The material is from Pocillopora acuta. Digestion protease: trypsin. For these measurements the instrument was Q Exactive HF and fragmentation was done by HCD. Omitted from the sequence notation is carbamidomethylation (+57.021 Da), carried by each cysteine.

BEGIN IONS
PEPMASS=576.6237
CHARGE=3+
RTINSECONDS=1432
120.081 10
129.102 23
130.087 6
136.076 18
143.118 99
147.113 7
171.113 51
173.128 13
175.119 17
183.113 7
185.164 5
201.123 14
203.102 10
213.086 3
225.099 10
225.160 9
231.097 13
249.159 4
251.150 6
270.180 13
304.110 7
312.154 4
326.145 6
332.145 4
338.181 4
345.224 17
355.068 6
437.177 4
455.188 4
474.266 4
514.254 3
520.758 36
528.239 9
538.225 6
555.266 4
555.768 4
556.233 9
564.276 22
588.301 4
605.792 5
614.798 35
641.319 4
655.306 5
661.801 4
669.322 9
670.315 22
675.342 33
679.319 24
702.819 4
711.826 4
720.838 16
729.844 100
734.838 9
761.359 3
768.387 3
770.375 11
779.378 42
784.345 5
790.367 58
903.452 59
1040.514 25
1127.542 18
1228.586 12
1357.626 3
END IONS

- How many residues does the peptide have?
  16 residues.

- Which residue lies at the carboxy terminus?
  R (arginine).

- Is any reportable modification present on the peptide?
  Negative.

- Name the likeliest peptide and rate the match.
  GLVTETSHLDSNEGIR
Posterior probability: 99%

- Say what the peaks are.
  143.118 a2; 171.113 b2; 173.128 int(VT-CO); 175.119 y1; 183.113 int(VT-H2O); 201.123 int(VT); 203.102 int(TE-CO); 213.086 int(TE-H2O); 225.099 int(SH); 231.097 int(TE); 251.150 int(HL); 270.180 b3; 326.145 int(TSH); 332.145 int(TET); 338.181 int(SHL); 345.224 y3; 455.188 int(ETSH); 474.266 y4; 520.758 y9^2+; 555.266 y10-H2O^2+; 555.768 y10-H2O^2+ M+1; 564.276 y10^2+; 605.792 y11-H2O^2+; 614.798 y11^2+; 670.315 y12-H2O^2+; 675.342 y6; 679.319 y12^2+; 711.826 b14-H2O^2+; 720.838 b14^2+; 729.844 y13^2+; 770.375 y14-H2O^2+; 779.378 y14^2+; 790.367 y7; 903.452 y8; 1040.514 y9; 1127.542 y10; 1228.586 y11; 1357.626 y12

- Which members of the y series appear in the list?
  y1, y3, y4, y6, y7, y8, y9, y10, y11, y12, y13 and y14.

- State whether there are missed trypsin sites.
  There are none.

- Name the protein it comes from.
  Citrate synthase (pdam_00005771, A0A3M6UV35, Pocillopora damicornis), residues 85 to 100.

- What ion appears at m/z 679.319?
  Ion: y12^2+. m/z: 679.319. Corresponds to the last 12 residues (ETSHLDSNEGIR), charge 2+.